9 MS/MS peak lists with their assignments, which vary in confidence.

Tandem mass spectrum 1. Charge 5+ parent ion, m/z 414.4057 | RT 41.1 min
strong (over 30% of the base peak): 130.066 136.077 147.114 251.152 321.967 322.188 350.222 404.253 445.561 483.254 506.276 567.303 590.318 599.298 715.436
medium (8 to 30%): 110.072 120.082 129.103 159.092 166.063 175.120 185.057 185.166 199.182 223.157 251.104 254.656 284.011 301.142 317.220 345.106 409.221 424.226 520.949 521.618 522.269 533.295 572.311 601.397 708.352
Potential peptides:
#1 DNDYLLHGHRPPM[Oxidation]PSFR 0.99
Molecular formula: C91H134N28O26S
Precursor error: +8.5 ppm
Backbone bonds with an ion: 10 of 16
Protein's organism: Homo sapiens
Order taken from the database: D1-D3, G8-P12
Assignments: 175.120 (y1), 322.188 (y2), 409.221 (y3), 506.276 (y4), 599.298 (y10++), 445.561 (y11+++), 483.254 (y12+++), 520.949 (y13+++), 345.106 (b3), 708.352 (b12++), 567.303 (y10-CH4SO++), 110.072 (immonium H), 120.082 (immonium F), 136.077 (immonium Y)

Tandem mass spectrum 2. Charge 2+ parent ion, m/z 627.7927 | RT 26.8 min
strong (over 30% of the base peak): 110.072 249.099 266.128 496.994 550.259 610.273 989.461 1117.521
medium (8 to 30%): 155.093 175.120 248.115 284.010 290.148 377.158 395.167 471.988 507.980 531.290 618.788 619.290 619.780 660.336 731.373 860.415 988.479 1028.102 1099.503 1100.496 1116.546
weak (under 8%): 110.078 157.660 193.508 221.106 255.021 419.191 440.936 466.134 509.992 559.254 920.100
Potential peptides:
#1 HQEEAQ[Deamidated]LQDR 0.55
#2 HQEEAQLQ[Deamidated]DR 0.45
The doubt is over which residue is modified.
Protein's organism: Homo sapiens
Assignments, assuming the first: 175.120 (y1), 290.148 (y2), 531.290 (y4), 660.336 (y5), 731.373 (y6), 860.415 (y7), 989.461 (y8), 1117.521 (y9), 266.128 (b2), 395.167 (b3), 419.191 (b7++), 1099.503 (y9-H2O), 1100.496 (y9-NH3), 550.259 (y9-H2O++), 248.115 (b2-H2O), 249.099 (b2-NH3), 377.158 (b3-H2O), 618.788 (parent-H2O++), 110.072 (immonium H), 619.290 (parent-H2O++ M+1)

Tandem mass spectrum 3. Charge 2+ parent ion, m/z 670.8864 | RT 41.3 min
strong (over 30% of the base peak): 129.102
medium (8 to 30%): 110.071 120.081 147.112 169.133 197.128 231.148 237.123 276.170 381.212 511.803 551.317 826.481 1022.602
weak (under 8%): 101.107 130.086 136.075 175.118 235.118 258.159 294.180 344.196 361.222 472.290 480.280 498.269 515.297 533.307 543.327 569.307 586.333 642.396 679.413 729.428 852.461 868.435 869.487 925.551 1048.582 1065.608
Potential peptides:
#1 [Carbamyl]-KFPVFKAVSFK 0.98
Molecular formula: C67H101N15O14
Precursor error: -5.2 ppm
Backbone bonds with an ion: 9 of 10
Protein's organism: Homo sapiens
Order taken from the database: K1-F2
Assignments: 147.112 (y1), 294.180 (y2), 381.212 (y3), 480.280 (y4), 551.317 (y5), 679.413 (y6), 826.481 (y7), 925.551 (y8), 1022.602 (y9), 511.803 (y9++), 515.297 (b4), 129.102 (y1-H2O), 130.086 (y1-NH3), 276.170 (y2-H2O), 533.307 (y5-H2O), 498.269 (b4-NH3), 344.196 (int(FPV)), 472.290 (int(PVFK)), 543.327 (int(PVFKA)), 642.396 (int(PVFKAV)), 101.107 (immonium K), 120.081 (immonium F)

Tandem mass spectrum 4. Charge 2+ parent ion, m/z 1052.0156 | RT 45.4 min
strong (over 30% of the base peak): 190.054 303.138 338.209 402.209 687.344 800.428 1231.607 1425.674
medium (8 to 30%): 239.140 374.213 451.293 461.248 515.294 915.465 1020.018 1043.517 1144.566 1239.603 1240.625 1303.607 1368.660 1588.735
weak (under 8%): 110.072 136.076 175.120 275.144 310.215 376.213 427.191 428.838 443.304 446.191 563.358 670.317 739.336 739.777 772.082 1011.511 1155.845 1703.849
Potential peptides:
#1 [Acetyl]-M[Oxidation]LVLYGHSTQDLPETNAR 0.99
Molecular formula: C90H143N25O31S
Precursor error: +3.0 ppm
Backbone bonds with an ion: 14 of 17
Protein's organism: Homo sapiens
Order taken from the database: P13-E14, T15-A17
Assignments: 175.120 (y1), 461.248 (y4), 687.344 (y6), 800.428 (y7), 915.465 (y8), 1043.517 (y9), 1144.566 (y10), 1231.607 (y11), 1368.660 (y12), 1425.674 (y13), 1588.735 (y14), 190.054 (b1), 303.138 (b2), 402.209 (b3), 515.294 (b4), 1303.607 (b11), 670.317 (y6-NH3), 239.140 (b2-CH4SO), 338.209 (b3-CH4SO), 451.293 (b4-CH4SO), 1239.603 (b11-CH4SO), 275.144 (a2), 374.213 (a3), 1020.018 (parent-CH4SO++), 110.072 (immonium H), 136.076 (immonium Y)

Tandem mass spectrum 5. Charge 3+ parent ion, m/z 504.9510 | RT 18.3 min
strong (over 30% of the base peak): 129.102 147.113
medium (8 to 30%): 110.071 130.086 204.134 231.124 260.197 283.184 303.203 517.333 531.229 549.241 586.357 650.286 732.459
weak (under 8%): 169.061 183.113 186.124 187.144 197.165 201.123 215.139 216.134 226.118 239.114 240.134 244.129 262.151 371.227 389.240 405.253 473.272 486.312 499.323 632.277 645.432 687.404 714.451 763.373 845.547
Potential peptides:
#1 EGDKHTLSKKELK 0.99
Molecular formula: C65H113N19O22
Precursor error: +0.3 ppm
Backbone bonds with an ion: 7 of 12
Protein's organism: Homo sapiens
Order taken from the database: E1-T6
Assignments: 147.113 (y1), 260.197 (y2), 389.240 (y3), 517.333 (y4), 645.432 (y5), 732.459 (y6), 845.547 (y7), 129.102 (y1-H2O), 130.086 (y1-NH3), 371.227 (y3-H2O), 499.323 (y4-H2O), 714.451 (y6-H2O), 169.061 (b2-H2O), 549.241 (b5-H2O), 650.286 (b6-H2O), 763.373 (b7-H2O), 473.272 (int(SKKE)), 110.071 (immonium H)

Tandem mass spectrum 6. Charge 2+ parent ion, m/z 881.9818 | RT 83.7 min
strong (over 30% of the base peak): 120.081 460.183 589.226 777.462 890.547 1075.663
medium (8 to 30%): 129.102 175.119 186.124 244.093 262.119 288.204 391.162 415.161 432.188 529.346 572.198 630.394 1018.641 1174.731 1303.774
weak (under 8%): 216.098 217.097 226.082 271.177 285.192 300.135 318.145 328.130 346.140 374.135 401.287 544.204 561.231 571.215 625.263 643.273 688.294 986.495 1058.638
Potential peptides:
#1 [Gln->pyro-Glu]-QSFNEVGKLFTQILR 0.99
Molecular formula: C81H127N21O23
Precursor error: +4.4 ppm
Backbone bonds with an ion: 12 of 14
Protein's organism: Homo sapiens
Order taken from the database: Q1-F3
Assignments: 175.119 (y1), 288.204 (y2), 401.287 (y3), 529.346 (y4), 630.394 (y5), 777.462 (y6), 890.547 (y7), 1018.641 (y8), 1075.663 (y9), 1174.731 (y10), 1303.774 (y11), 346.140 (b3), 460.183 (b4), 589.226 (b5), 688.294 (b6), 986.495 (b9), 271.177 (y2-NH3), 1058.638 (y9-NH3), 328.130 (b3-H2O), 571.215 (b5-H2O), 572.198 (b5-NH3), 318.145 (a3), 432.188 (a4), 561.231 (a5), 186.124 (int(GK)), 216.098 (int(NE-CO)), 226.082 (int(NE-H2O)), 244.093 (int(NE)), 262.119 (int(FN)), 285.192 (int(VGK)), 391.162 (int(FNE)), 120.081 (immonium F)

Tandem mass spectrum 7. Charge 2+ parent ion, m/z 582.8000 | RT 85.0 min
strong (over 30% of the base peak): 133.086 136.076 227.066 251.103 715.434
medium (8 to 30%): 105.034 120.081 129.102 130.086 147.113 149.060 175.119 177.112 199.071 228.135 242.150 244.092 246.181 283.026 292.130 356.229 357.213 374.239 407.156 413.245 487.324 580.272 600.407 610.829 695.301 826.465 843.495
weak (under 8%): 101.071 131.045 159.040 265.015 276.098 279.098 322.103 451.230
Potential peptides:
#1 [Carbamyl]-DYQDLLQVK 0.99
Molecular formula: C51H81N13O18
Precursor error: +2.7 ppm
Backbone bonds with an ion: 8 of 8
Protein's organism: Homo sapiens
Order taken from the database: none
Assignments: 147.113 (y1), 246.181 (y2), 374.239 (y3), 487.324 (y4), 600.407 (y5), 715.434 (y6), 843.495 (y7), 159.040 (b1), 322.103 (b2), 129.102 (y1-H2O), 130.086 (y1-NH3), 356.229 (y3-H2O), 357.213 (y3-NH3), 826.465 (y7-NH3), 413.245 (y7-H2O++), 131.045 (a1), 228.135 (int(QV)), 242.150 (int(LQ)), 244.092 (int(QD)), 292.130 (int(YQ)), 407.156 (int(YQD)), 101.071 (immonium Q), 136.076 (immonium Y)

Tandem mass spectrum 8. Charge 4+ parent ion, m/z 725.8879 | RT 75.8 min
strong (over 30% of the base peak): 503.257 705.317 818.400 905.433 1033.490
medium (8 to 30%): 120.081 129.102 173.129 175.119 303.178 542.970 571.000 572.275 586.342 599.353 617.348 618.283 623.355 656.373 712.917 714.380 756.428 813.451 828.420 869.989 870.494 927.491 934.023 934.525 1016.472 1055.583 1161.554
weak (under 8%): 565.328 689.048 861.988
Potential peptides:
#1 LRSEIDNVKKQISNLQQSISDAEQR isolated at M+1 0.90
Molecular formula: C120H207N39O44
Backbone bonds with an ion: 18 of 24
Protein's organism: Homo sapiens
Order taken from the database: L1-I5, K10-Q11, A22-E23
Assignments: 175.119 (y1), 303.178 (y2), 503.257 (y4), 618.283 (y5), 705.317 (y6), 818.400 (y7), 905.433 (y8), 1033.490 (y9), 1161.554 (y10), 599.353 (b5), 714.380 (b6), 828.420 (b7), 927.491 (b8), 1055.583 (b9), 656.373 (b11++), 712.917 (b12++), 756.428 (b13++), 813.451 (b14++), 869.989 (b15++), 934.023 (b16++), 1016.472 (y9-NH3), 572.275 (y10-H2O++), 870.494 (b15++ M+1), 934.525 (b16++ M+1)

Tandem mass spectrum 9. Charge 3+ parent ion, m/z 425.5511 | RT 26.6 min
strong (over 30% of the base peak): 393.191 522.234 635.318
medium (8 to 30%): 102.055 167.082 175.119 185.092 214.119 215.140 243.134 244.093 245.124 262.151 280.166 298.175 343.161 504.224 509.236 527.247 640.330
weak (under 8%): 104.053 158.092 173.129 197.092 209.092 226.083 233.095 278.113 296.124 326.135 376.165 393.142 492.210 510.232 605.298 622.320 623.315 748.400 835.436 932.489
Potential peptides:
#1 VNEPSILEMSR 0.99
Molecular formula: C53H91N15O19S
Precursor error: -1.7 ppm
Backbone bonds with an ion: 9 of 10
Protein's organism: Homo sapiens
Order taken from the database: V1-N2
Assignments: 175.119 (y1), 262.151 (y2), 393.191 (y3), 522.234 (y4), 635.318 (y5), 748.400 (y6), 835.436 (y7), 932.489 (y8), 214.119 (b2), 343.161 (b3), 527.247 (b5), 640.330 (b6), 158.092 (y1-NH3), 245.124 (y2-NH3), 376.165 (y3-NH3), 504.224 (y4-H2O), 197.092 (b2-NH3), 326.135 (b3-NH3), 509.236 (b5-H2O), 622.320 (b6-H2O), 167.082 (int(PS-H2O)), 185.092 (int(PS)), 215.140 (int(LE-CO)), 226.083 (int(NE-H2O)), 243.134 (int(LE)), 244.093 (int(NE)), 280.166 (int(PSI-H2O)), 298.175 (int(PSI)), 102.055 (immonium E), 104.053 (immonium M)

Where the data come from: The sample derives from Homo sapiens. Enzyme used for proteolysis: trypsin. Peptide fragmentation: HCD.